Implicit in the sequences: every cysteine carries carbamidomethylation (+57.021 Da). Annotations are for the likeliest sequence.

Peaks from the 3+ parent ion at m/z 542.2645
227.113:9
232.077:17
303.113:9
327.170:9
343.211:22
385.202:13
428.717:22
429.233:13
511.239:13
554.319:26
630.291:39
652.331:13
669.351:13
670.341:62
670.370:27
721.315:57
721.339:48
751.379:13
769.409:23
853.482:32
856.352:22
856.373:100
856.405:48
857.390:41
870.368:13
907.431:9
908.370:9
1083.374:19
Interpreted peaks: 343.211 is y3 +APR | 630.291 is y6 +GDD | 856.373 is y8 +PE | 670.341 is b6 | 769.409 is b7 +V | 385.202 is b7 2+ | 327.170 is b3-H2O | 652.331 is b6-H2O
Best candidate: DKTPEVVPEGDDAPR (0.90)
Calculated monoisotopic mass: 1623.7740 Da
Error: -1.4 ppm
Explained intensity: 38%
Bonds covered: 4 of 14
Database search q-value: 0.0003
Taxon: Fasciola hepatica

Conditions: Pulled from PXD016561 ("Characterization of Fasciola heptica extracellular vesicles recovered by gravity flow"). The sample material stems from Fasciola hepatica. Conditions of this sample: material: extracellular vesicles from excretory-secretory products; time: adult stage, 5 h culture; extract: gravity flow dialysis isolation. Protease: trypsin.